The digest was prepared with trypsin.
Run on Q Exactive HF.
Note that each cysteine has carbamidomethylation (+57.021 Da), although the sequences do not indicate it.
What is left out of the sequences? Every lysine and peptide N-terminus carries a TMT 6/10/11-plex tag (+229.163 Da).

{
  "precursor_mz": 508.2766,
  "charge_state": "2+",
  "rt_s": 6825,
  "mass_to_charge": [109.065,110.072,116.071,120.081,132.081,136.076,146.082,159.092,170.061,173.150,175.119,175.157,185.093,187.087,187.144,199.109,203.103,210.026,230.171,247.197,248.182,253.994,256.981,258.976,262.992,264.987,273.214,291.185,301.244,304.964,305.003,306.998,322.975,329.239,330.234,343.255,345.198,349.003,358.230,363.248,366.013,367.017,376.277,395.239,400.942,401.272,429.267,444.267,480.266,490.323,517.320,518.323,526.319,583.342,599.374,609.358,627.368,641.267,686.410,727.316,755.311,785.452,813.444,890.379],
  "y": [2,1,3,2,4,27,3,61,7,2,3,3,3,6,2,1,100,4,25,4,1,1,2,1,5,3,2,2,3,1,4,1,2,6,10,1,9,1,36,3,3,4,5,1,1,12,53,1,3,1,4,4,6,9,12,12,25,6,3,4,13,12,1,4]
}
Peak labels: W immonium at 159.09, y2-H2O at 185.09, PT internal at 199.11, y2 at 203.10, intact tag at 230.17, a1 at 330.23, b1 at 358.23, a2 at 401.27, b2 at 429.27, b3 at 526.32, a4 at 599.37, b4-H2O at 609.36, b4 at 627.37, a5 at 785.45, b5 at 813.44
Top hit: QAPTWPS
Conf.: good
Other possibilities: none
PTMs: only the fixed ones
Precursor mass error: +4.8 ppm
Bonds covered: 5 of 6
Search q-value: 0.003
From protein: Vasorin (Vasn, Q9CZT5)
Protein positions: 376-382
Taxon: Mus musculus
Measured neutral mass: 1014.539 Da
Residues the ladder does not order: P6-S7